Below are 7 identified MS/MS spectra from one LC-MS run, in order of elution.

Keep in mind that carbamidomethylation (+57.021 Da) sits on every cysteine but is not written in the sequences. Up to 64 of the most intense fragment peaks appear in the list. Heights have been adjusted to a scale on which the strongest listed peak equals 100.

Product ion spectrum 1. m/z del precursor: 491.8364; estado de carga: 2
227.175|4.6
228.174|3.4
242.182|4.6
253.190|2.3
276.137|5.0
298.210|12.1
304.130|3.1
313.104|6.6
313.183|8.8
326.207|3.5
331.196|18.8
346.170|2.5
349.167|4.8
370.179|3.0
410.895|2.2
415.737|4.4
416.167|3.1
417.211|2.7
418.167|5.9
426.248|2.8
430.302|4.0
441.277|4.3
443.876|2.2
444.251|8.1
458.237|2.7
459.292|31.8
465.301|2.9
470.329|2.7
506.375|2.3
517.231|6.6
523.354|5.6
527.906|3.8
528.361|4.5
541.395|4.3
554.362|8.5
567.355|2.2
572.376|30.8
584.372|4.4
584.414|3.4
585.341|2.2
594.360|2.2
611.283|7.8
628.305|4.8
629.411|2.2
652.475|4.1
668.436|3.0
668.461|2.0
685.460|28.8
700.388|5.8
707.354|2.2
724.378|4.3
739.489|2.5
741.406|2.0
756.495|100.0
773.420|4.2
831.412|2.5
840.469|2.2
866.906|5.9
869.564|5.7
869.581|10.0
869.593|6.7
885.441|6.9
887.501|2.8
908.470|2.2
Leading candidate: ILALLKPSK
Certainty: high, 99%
Labelled peaks:
227.175|4.6 b2
228.174|3.4 n/a
242.182|4.6 n/a
253.190|2.3 n/a
276.137|5.0 n/a
298.210|12.1 b3
304.130|3.1 n/a
313.104|6.6 n/a
313.183|8.8 y3-H2O
326.207|3.5 n/a
331.196|18.8 y3
346.170|2.5 n/a
349.167|4.8 n/a
370.179|3.0 n/a
410.895|2.2 n/a
415.737|4.4 n/a
416.167|3.1 n/a
417.211|2.7 n/a
418.167|5.9 n/a
426.248|2.8 n/a
430.302|4.0 n/a
441.277|4.3 y4-H2O
443.876|2.2 n/a
444.251|8.1 n/a
458.237|2.7 n/a
459.292|31.8 y4
465.301|2.9 n/a
470.329|2.7 n/a
506.375|2.3 n/a
517.231|6.6 n/a
523.354|5.6 n/a
527.906|3.8 n/a
528.361|4.5 n/a
541.395|4.3 n/a
554.362|8.5 y5-H2O
567.355|2.2 n/a
572.376|30.8 y5
584.372|4.4 n/a
584.414|3.4 n/a
585.341|2.2 n/a
594.360|2.2 n/a
611.283|7.8 n/a
628.305|4.8 n/a
629.411|2.2 n/a
652.475|4.1 b6
668.436|3.0 y6-NH3
668.461|2.0 n/a
685.460|28.8 y6
700.388|5.8 n/a
707.354|2.2 n/a
724.378|4.3 n/a
739.489|2.5 n/a
741.406|2.0 n/a
756.495|100.0 y7
773.420|4.2 n/a
831.412|2.5 n/a
840.469|2.2 n/a
866.906|5.9 n/a
869.564|5.7 n/a
869.581|10.0 y8
869.593|6.7 n/a
885.441|6.9 n/a
887.501|2.8 n/a
908.470|2.2 n/a

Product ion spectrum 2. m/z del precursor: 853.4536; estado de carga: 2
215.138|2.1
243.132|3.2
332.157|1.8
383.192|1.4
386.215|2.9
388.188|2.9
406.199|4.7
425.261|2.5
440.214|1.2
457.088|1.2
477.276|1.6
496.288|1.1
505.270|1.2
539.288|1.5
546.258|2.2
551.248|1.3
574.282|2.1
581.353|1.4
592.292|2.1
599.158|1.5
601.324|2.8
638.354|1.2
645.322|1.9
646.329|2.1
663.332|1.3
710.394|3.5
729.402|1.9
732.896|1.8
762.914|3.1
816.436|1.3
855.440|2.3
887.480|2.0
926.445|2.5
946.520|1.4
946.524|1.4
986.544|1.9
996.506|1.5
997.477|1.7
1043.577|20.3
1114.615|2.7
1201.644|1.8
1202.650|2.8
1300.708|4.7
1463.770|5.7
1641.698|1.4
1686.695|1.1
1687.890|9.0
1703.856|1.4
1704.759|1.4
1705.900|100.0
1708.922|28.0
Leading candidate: EIYVSAPHVEGVHLR
Certainty: high, 99%
Labelled peaks:
215.138|2.1 a2
243.132|3.2 b2
332.157|1.8 n/a
383.192|1.4 n/a
386.215|2.9 n/a
388.188|2.9 b3-H2O
406.199|4.7 b3
425.261|2.5 y3
440.214|1.2 b8-H2O++
457.088|1.2 n/a
477.276|1.6 n/a
496.288|1.1 n/a
505.270|1.2 b4
539.288|1.5 n/a
546.258|2.2 n/a
551.248|1.3 n/a
574.282|2.1 b5-H2O
581.353|1.4 y5
592.292|2.1 b5
599.158|1.5 n/a
601.324|2.8 y11++
638.354|1.2 n/a
645.322|1.9 b6-H2O
646.329|2.1 n/a
663.332|1.3 b6
710.394|3.5 y6
729.402|1.9 n/a
732.896|1.8 n/a
762.914|3.1 n/a
816.436|1.3 n/a
855.440|2.3 n/a
887.480|2.0 n/a
926.445|2.5 n/a
946.520|1.4 y8
946.524|1.4 n/a
986.544|1.9 n/a
996.506|1.5 b9
997.477|1.7 n/a
1043.577|20.3 y9
1114.615|2.7 y10
1201.644|1.8 y11
1202.650|2.8 n/a
1300.708|4.7 y12
1463.770|5.7 y13
1641.698|1.4 n/a
1686.695|1.1 n/a
1687.890|9.0 n/a
1703.856|1.4 n/a
1704.759|1.4 n/a
1705.900|100.0 parent
1708.922|28.0 n/a

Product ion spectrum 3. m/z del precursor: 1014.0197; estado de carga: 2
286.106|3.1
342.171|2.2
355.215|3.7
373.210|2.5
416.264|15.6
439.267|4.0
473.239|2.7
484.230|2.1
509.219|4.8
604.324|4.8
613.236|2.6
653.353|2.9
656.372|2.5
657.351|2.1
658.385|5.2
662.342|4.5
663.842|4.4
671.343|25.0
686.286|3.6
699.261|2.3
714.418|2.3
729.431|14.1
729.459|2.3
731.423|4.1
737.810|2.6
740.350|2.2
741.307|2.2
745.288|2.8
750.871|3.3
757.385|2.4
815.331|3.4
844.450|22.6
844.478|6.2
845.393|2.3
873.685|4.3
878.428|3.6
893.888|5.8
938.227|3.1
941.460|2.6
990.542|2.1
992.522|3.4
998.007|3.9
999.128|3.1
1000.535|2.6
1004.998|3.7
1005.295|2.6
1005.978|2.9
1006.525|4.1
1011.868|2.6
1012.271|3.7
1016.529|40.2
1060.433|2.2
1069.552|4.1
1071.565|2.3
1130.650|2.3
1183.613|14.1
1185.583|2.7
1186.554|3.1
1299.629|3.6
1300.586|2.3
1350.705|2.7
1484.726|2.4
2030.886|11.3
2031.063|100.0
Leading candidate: LVVATSDRPEDDAIEAAVR
Certainty: fairly high, 90%
Labelled peaks:
286.106|3.1 n/a
342.171|2.2 n/a
355.215|3.7 n/a
373.210|2.5 n/a
416.264|15.6 y4
439.267|4.0 n/a
473.239|2.7 n/a
484.230|2.1 n/a
509.219|4.8 n/a
604.324|4.8 n/a
613.236|2.6 n/a
653.353|2.9 n/a
656.372|2.5 n/a
657.351|2.1 n/a
658.385|5.2 y6
662.342|4.5 y12-H2O++
663.842|4.4 n/a
671.343|25.0 y12++
686.286|3.6 n/a
699.261|2.3 n/a
714.418|2.3 n/a
729.431|14.1 y7
729.459|2.3 n/a
731.423|4.1 n/a
737.810|2.6 n/a
740.350|2.2 n/a
741.307|2.2 n/a
745.288|2.8 n/a
750.871|3.3 n/a
757.385|2.4 n/a
815.331|3.4 n/a
844.450|22.6 y8
844.478|6.2 n/a
845.393|2.3 n/a
873.685|4.3 n/a
878.428|3.6 n/a
893.888|5.8 n/a
938.227|3.1 n/a
941.460|2.6 y9-H2O
990.542|2.1 n/a
992.522|3.4 n/a
998.007|3.9 n/a
999.128|3.1 n/a
1000.535|2.6 n/a
1004.998|3.7 n/a
1005.295|2.6 n/a
1005.978|2.9 n/a
1006.525|4.1 n/a
1011.868|2.6 n/a
1012.271|3.7 n/a
1016.529|40.2 n/a
1060.433|2.2 n/a
1069.552|4.1 n/a
1071.565|2.3 n/a
1130.650|2.3 n/a
1183.613|14.1 b11
1185.583|2.7 y11
1186.554|3.1 n/a
1299.629|3.6 n/a
1300.586|2.3 n/a
1350.705|2.7 n/a
1484.726|2.4 n/a
2030.886|11.3 n/a
2031.063|100.0 n/a

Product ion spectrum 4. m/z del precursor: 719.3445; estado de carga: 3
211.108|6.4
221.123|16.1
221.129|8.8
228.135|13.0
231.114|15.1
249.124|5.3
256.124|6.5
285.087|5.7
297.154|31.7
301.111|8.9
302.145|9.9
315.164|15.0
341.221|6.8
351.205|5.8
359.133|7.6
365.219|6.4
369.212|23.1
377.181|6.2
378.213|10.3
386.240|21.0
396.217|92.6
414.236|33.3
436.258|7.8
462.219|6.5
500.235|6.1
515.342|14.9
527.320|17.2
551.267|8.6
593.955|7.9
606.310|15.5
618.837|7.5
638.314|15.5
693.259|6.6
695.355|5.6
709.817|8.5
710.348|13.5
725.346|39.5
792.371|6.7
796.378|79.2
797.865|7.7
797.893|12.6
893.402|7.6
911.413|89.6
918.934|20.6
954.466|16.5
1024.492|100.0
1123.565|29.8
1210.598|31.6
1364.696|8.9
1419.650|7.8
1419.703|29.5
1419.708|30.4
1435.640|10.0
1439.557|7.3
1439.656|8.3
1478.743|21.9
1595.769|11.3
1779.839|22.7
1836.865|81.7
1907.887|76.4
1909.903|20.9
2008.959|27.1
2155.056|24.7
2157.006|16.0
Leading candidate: FTAGWDGGEQVYGSADIARR
Certainty: fairly high, 90%
Labelled peaks:
211.108|6.4 n/a
221.123|16.1 n/a
221.129|8.8 a2
228.135|13.0 n/a
231.114|15.1 b2-H2O
249.124|5.3 b2
256.124|6.5 n/a
285.087|5.7 n/a
297.154|31.7 n/a
301.111|8.9 n/a
302.145|9.9 b3-H2O
315.164|15.0 n/a
341.221|6.8 n/a
351.205|5.8 y6++
359.133|7.6 internal GWD
365.219|6.4 n/a
369.212|23.1 n/a
377.181|6.2 b4
378.213|10.3 n/a
386.240|21.0 n/a
396.217|92.6 n/a
414.236|33.3 y8-H2O++
436.258|7.8 n/a
462.219|6.5 n/a
500.235|6.1 n/a
515.342|14.9 y4
527.320|17.2 n/a
551.267|8.6 n/a
593.955|7.9 n/a
606.310|15.5 n/a
618.837|7.5 n/a
638.314|15.5 n/a
693.259|6.6 n/a
695.355|5.6 n/a
709.817|8.5 n/a
710.348|13.5 n/a
725.346|39.5 n/a
792.371|6.7 n/a
796.378|79.2 n/a
797.865|7.7 n/a
797.893|12.6 n/a
893.402|7.6 n/a
911.413|89.6 n/a
918.934|20.6 y17++
954.466|16.5 y18++
1024.492|100.0 n/a
1123.565|29.8 n/a
1210.598|31.6 n/a
1364.696|8.9 y12
1419.650|7.8 n/a
1419.703|29.5 n/a
1419.708|30.4 n/a
1435.640|10.0 n/a
1439.557|7.3 n/a
1439.656|8.3 n/a
1478.743|21.9 y14
1595.769|11.3 n/a
1779.839|22.7 y16
1836.865|81.7 y17
1907.887|76.4 y18
1909.903|20.9 n/a
2008.959|27.1 y19
2155.056|24.7 n/a
2157.006|16.0 n/a
Likely interfering peptide: LNSVIDASSDAFAK [z=2] - 228.135 b2 | 315.164 b3 | 365.219 y3 | 436.258 y4 | 527.320 b5 | 638.314 y6 | 725.346 y7 | 911.413 y9 | 1024.492 y10 | 1123.565 y11 | 1210.598 y12

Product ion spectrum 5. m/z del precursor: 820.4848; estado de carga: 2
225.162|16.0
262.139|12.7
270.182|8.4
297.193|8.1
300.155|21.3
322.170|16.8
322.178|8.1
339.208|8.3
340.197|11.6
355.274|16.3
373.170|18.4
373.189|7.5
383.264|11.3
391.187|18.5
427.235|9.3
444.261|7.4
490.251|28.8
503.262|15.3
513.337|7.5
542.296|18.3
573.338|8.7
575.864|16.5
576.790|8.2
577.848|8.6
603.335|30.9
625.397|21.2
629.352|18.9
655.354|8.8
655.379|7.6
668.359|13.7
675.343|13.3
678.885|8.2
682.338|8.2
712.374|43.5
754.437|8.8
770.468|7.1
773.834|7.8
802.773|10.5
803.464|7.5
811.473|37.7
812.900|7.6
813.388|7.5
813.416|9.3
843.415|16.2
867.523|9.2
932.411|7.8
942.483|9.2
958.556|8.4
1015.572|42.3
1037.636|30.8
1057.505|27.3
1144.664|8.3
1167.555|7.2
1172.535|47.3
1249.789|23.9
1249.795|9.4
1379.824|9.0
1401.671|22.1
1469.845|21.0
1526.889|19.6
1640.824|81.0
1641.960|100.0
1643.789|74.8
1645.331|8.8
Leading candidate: IGVINKGEIILVEDK
Certainty: high, 99%
Labelled peaks:
225.162|16.0 n/a
262.139|12.7 y2
270.182|8.4 b3
297.193|8.1 n/a
300.155|21.3 internal GEI
322.170|16.8 n/a
322.178|8.1 n/a
339.208|8.3 n/a
340.197|11.6 n/a
355.274|16.3 n/a
373.170|18.4 y3-H2O
373.189|7.5 n/a
383.264|11.3 b4
391.187|18.5 y3
427.235|9.3 n/a
444.261|7.4 n/a
490.251|28.8 y4
503.262|15.3 n/a
513.337|7.5 n/a
542.296|18.3 n/a
573.338|8.7 n/a
575.864|16.5 b11++
576.790|8.2 n/a
577.848|8.6 n/a
603.335|30.9 y5
625.397|21.2 b6
629.352|18.9 y11++
655.354|8.8 n/a
655.379|7.6 n/a
668.359|13.7 n/a
675.343|13.3 n/a
678.885|8.2 n/a
682.338|8.2 n/a
712.374|43.5 n/a
754.437|8.8 n/a
770.468|7.1 n/a
773.834|7.8 n/a
802.773|10.5 n/a
803.464|7.5 n/a
811.473|37.7 b8
812.900|7.6 n/a
813.388|7.5 n/a
813.416|9.3 n/a
843.415|16.2 n/a
867.523|9.2 n/a
932.411|7.8 n/a
942.483|9.2 n/a
958.556|8.4 y8
1015.572|42.3 y9
1037.636|30.8 b10
1057.505|27.3 n/a
1144.664|8.3 n/a
1167.555|7.2 n/a
1172.535|47.3 n/a
1249.789|23.9 b12
1249.795|9.4 n/a
1379.824|9.0 n/a
1401.671|22.1 n/a
1469.845|21.0 y13
1526.889|19.6 y14
1640.824|81.0 n/a
1641.960|100.0 n/a
1643.789|74.8 n/a
1645.331|8.8 n/a

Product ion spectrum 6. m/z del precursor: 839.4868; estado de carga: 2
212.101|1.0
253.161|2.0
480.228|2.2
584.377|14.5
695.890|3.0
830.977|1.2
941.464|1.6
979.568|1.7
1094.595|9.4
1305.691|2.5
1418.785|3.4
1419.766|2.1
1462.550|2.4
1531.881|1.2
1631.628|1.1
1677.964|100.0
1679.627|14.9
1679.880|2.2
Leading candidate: LRPGSQLNIDPNLLK
Certainty: fairly high, 90%
Labelled peaks:
212.101|1.0 n/a
253.161|2.0 n/a
480.228|2.2 n/a
584.377|14.5 y5
695.890|3.0 y13-H2O++
830.977|1.2 parent-NH3++
941.464|1.6 n/a
979.568|1.7 b9
1094.595|9.4 b10
1305.691|2.5 b12
1418.785|3.4 b13
1419.766|2.1 n/a
1462.550|2.4 n/a
1531.881|1.2 n/a
1631.628|1.1 n/a
1677.964|100.0 parent
1679.627|14.9 n/a
1679.880|2.2 n/a

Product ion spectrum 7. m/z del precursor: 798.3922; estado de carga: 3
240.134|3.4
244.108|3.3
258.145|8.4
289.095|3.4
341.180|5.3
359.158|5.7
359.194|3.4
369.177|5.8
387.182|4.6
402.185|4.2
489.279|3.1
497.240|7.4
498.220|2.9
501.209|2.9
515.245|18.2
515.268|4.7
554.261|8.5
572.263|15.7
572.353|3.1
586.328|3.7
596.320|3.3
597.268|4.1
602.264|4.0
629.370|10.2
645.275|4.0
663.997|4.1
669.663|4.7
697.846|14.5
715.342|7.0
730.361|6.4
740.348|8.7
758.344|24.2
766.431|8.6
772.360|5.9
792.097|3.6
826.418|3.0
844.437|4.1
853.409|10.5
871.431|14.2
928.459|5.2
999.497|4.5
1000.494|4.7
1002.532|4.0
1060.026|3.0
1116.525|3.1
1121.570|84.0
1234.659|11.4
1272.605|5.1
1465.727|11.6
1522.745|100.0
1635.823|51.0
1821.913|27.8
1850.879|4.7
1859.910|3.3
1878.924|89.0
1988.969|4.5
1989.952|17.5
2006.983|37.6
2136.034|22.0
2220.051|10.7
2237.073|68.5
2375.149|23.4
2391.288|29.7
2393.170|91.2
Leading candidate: GVTEQGWLGACIPEEHGGLGLGR
Certainty: high, 99%
Labelled peaks:
240.134|3.4 b3-H2O
244.108|3.3 internal GW
258.145|8.4 b3
289.095|3.4 internal GAC
341.180|5.3 n/a
359.158|5.7 internal TEQ
359.194|3.4 a4
369.177|5.8 b4-H2O
387.182|4.6 b4
402.185|4.2 n/a
489.279|3.1 n/a
497.240|7.4 b5-H2O
498.220|2.9 b5-NH3
501.209|2.9 internal EQGW
515.245|18.2 b5
515.268|4.7 n/a
554.261|8.5 b6-H2O
572.263|15.7 b6
572.353|3.1 y6
586.328|3.7 n/a
596.320|3.3 n/a
597.268|4.1 n/a
602.264|4.0 n/a
629.370|10.2 y7
645.275|4.0 n/a
663.997|4.1 n/a
669.663|4.7 n/a
697.846|14.5 y13++
715.342|7.0 n/a
730.361|6.4 n/a
740.348|8.7 n/a
758.344|24.2 b7
766.431|8.6 y8
772.360|5.9 n/a
792.097|3.6 n/a
826.418|3.0 n/a
844.437|4.1 n/a
853.409|10.5 b8-H2O
871.431|14.2 b8
928.459|5.2 b9
999.497|4.5 b10
1000.494|4.7 b10 13C
1002.532|4.0 n/a
1060.026|3.0 n/a
1116.525|3.1 n/a
1121.570|84.0 y11
1234.659|11.4 y12
1272.605|5.1 b12
1465.727|11.6 y14
1522.745|100.0 y15
1635.823|51.0 y16
1821.913|27.8 y17
1850.879|4.7 n/a
1859.910|3.3 n/a
1878.924|89.0 y18
1988.969|4.5 y19-H2O
1989.952|17.5 y19-NH3
2006.983|37.6 y19
2136.034|22.0 y20
2220.051|10.7 y21-NH3
2237.073|68.5 y21
2375.149|23.4 n/a
2391.288|29.7 n/a
2393.170|91.2 parent

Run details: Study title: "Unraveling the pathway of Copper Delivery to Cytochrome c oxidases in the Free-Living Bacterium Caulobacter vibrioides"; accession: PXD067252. Origin (species): Caulobacter vibrioides NA1000. Sample details: strain: NA1000; material: whole cells. Proteins were cut into peptides with trypsin. Spectra were acquired on timsTOF Pro.